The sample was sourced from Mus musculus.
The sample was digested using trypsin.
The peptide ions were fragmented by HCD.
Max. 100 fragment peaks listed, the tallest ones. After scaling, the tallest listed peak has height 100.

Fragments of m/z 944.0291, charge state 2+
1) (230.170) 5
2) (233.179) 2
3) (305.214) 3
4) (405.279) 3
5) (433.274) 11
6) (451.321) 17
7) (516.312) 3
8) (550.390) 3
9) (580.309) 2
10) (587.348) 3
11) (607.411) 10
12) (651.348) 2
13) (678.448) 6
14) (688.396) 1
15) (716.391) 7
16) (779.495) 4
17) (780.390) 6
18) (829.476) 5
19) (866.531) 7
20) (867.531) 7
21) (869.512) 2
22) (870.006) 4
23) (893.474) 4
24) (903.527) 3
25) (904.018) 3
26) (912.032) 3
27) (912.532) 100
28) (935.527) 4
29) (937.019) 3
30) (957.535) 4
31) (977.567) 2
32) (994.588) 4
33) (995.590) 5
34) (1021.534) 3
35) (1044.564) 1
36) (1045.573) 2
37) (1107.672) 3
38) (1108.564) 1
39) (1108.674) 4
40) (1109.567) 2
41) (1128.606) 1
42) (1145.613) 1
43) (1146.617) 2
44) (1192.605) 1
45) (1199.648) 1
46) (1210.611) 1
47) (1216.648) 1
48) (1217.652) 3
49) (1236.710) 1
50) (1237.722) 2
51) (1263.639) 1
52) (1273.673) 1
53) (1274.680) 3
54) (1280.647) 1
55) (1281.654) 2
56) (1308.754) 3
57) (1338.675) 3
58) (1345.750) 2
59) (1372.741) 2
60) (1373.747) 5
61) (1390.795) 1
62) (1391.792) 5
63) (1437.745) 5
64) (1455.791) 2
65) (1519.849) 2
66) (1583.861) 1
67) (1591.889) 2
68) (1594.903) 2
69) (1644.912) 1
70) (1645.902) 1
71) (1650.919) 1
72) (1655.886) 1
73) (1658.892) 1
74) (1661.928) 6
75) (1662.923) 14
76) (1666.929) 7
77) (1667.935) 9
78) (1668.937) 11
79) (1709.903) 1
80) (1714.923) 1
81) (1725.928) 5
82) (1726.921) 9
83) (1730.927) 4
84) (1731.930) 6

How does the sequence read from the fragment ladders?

At charge 2+, a precursor m/z of 944.0291 gives a neutral mass of 1886.044 Da.

y ions in order from the C-terminus, measured from water plus a proton (19.018):
y1 451.321: +432.303 = K(+304.21)
y2 550.390: +99.069 = V
y3 607.411: +57.021 = G
y4 678.448: +71.037 = A
y5 779.495: +101.047 = T
y6 866.531: +87.036 = S
y7 994.588: +128.057 = Q
y8 1107.672: +113.084 = L/I
y9 1236.710: +129.038 = E
The gap from the last y ion to the whole peptide (MH+) is 650.34, which corresponds to a gap of unknown composition

b ladder (N-terminus first), start = proton (1.007):
b1 433.274: +432.267 = Q with the terminal +304.21
b2 580.309: +147.035 = M(+15.99)
b3 651.348: +71.039 = A
b4 780.390: +129.042 = E
b5 893.474: +113.084 = L/I
b6 1021.534: +128.060 = Q
b7 1108.564: +87.030 = S
b9 1280.647: +172.083 = a mass that would fit A + T
Whole peptide (MH+, less water) minus the last b ion: 588.39 = a mass that would fit K(+304.21) + R

For the matched peptide, [+304.2071]-QM[+15.9949]AEIQSTAGVK[+304.2071], the calculated mass is 1886.043 Da. Telling L from I takes more than these masses.

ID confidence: firm, 99%
Explained peaks: 305.214 is whole tag | 405.279 is a1 | 433.274 is b1 | 451.321 is y1 | 516.312 is b2-CH4SO | 550.390 is y2 | 580.309 is b2 | 587.348 is b3-CH4SO | 607.411 is y3 | 651.348 is b3 | 678.448 is y4 | 716.391 is b4-CH4SO | 779.495 is y5 | 780.390 is b4 | 829.476 is b5-CH4SO | 866.531 is y6 | 867.531 is y6 13C | 893.474 is b5 | 912.032 is parent-CH4SO++ | 957.535 is b6-CH4SO | 977.567 is y7-NH3 | 994.588 is y7 | 1021.534 is b6 | 1044.564 is b7-CH4SO | 1107.672 is y8 | 1108.564 is b7 | 1109.567 is b7 13C | 1145.613 is b8-CH4SO | 1216.648 is b9-CH4SO | 1236.710 is y9 | 1273.673 is b10-CH4SO | 1280.647 is b9 | 1372.741 is b11-CH4SO | 1390.795 is y11-CH4SO